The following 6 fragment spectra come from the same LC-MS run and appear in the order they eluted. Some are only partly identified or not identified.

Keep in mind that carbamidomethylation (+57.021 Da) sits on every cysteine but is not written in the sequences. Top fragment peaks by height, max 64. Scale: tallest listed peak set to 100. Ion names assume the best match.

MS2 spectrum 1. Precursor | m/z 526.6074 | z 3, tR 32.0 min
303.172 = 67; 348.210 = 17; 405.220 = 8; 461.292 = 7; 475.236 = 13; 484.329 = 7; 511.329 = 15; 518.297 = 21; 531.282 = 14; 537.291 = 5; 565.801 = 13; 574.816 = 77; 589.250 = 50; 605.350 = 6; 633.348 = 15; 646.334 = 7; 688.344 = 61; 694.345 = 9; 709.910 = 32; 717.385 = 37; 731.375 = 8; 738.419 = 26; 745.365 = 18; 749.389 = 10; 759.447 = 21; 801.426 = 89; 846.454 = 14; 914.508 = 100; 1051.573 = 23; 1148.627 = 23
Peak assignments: 461.292: int(LPHL), 475.236: y4+, 574.816: y10++, 688.344: y6+, 717.385: y13++, 801.426: y7+, 914.508: y8+, 1051.573: y9+, 1148.627: y10+
Match: GSDGLPHLIVNGDQR
Probability: 0.99
Theoretical neutral mass: 1576.7958 Da | Mass error: +2.9 ppm | Intensity explained: 53% | Neutral mass: 1576.800 Da | Residues whose order the peaks leave open: G1-S2, D3-L5, V10-N11, G12-R15

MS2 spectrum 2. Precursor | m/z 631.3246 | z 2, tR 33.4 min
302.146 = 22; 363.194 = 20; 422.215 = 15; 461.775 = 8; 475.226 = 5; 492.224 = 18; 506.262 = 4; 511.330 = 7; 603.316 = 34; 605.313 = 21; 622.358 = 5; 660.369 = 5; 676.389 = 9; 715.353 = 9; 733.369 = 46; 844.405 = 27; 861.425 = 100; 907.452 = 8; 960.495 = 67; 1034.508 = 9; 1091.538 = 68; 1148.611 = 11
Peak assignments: 422.215: y7-H2O++, 492.224: y4+, 605.313: y5+, 715.353: y6-H2O+, 733.369: y6+, 844.405: y7-NH3+, 861.425: y7+, 960.495: y8+, 1091.538: y9+
Match: AVMVQQIEGMR
Probability: 0.99
Theoretical neutral mass: 1260.6319 Da | Mass error: +2.2 ppm | Intensity explained: 72% | Neutral mass: 1260.635 Da | Residues whose order the peaks leave open: A1-V2, E8-R11

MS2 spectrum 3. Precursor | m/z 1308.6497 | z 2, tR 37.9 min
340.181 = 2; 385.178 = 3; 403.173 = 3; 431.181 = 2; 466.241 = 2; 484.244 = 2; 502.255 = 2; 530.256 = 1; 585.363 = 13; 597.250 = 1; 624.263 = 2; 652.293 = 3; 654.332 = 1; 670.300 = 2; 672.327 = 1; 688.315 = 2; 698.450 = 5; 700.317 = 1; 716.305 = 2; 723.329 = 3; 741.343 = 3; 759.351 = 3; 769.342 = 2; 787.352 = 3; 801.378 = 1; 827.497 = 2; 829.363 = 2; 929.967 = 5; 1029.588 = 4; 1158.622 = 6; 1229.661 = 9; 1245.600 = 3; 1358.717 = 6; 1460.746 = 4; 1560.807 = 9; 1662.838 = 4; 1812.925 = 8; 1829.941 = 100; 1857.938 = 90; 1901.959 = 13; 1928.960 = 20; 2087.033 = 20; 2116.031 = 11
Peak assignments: 385.178: b4-H2O+, 431.181: int(TEAE), 484.244: b5-H2O+, 502.255: b5+, 585.363: y5+, 670.300: b7-H2O+, 688.315: b7+, 698.450: y6+, 741.343: b8-H2O+, 759.351: b8+, 827.497: y7+, 1029.588: y9+, 1158.622: y10+, 1229.661: y11+, 1358.717: y12+, 1560.807: y14+, 1857.938: y17+, 1928.960: y18+
Match: ATTEVGEAPAT[Formyl]TTEAETTELPEIVK
Probability: 0.60
Could also be: anything else (0.40)
Neutral mass: 2615.285 Da

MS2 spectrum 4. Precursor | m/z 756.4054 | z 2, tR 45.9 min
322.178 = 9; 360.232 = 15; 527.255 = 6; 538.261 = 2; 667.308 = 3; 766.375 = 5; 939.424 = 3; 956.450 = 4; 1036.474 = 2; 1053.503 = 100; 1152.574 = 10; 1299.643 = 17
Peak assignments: 360.232: b3+, 527.255: y8++, 538.261: y4+, 667.308: y5+, 766.375: y6+, 939.424: y7-NH3+, 956.450: y7+, 1036.474: y8-NH3+, 1053.503: y8+, 1152.574: y9+, 1299.643: y10+
Match: VLFVPW[Trp->Kynurenin]VETDFR
Probability: 0.90
Theoretical neutral mass: 1510.7820 Da | Mass error: +9.4 ppm | Intensity explained: 95% | Neutral mass: 1510.796 Da | Residues whose order the peaks leave open: V1-L2, T9-R12

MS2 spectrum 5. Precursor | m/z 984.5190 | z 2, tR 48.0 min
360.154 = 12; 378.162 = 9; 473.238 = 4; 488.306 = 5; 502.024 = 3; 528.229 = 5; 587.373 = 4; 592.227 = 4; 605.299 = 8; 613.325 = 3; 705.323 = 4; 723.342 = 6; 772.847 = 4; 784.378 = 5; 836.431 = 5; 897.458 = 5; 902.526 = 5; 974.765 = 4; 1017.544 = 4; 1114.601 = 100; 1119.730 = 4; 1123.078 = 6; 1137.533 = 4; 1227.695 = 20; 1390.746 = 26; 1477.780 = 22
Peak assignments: none
Match: unidentified
Neutral mass: 1967.023 Da

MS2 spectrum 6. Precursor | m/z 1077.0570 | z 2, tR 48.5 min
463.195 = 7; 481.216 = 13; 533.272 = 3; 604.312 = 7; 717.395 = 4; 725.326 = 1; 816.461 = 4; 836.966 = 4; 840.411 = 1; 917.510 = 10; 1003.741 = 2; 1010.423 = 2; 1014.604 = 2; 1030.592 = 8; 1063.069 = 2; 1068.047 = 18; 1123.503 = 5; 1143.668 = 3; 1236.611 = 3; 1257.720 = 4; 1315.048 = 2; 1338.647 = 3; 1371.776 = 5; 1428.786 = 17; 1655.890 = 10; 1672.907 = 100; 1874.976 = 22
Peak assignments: 463.195: b4-H2O+, 481.216: b4+, 533.272: y5+, 604.312: y6+, 717.395: y7+, 725.326: b6+, 816.461: y8+, 836.966: y16++, 917.510: y9+, 1010.423: b9+, 1030.592: y10+, 1068.047: precursor-H2O++, 1123.503: b10+, 1143.668: y11+, 1236.611: b11+, 1257.720: y12+, 1371.776: y13+, 1428.786: y14+, 1655.890: y16-NH3+, 1672.907: y16+, 1874.976: y18+
Match: [Formyl]-HLSDPFGNNLLTVIAGTAER
Probability: 0.85
Could also be: anything else (0.15)
Theoretical neutral mass: 2152.0913 Da | Mass error: +3.8 ppm | Intensity explained: 95% | Neutral mass: 2152.099 Da | Residues whose order the peaks leave open: H1-L2, S3-D4, P5-F6, G16-R20

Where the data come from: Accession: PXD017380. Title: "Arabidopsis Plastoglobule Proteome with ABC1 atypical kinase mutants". Taxonomy: Arabidopsis thaliana. Sample details: strain: Col-0; time: 2.5 weeks growth; medium: soil, 16 hour photoperiod. For digestion, trypsin was used. These spectra were measured on Q Exactive.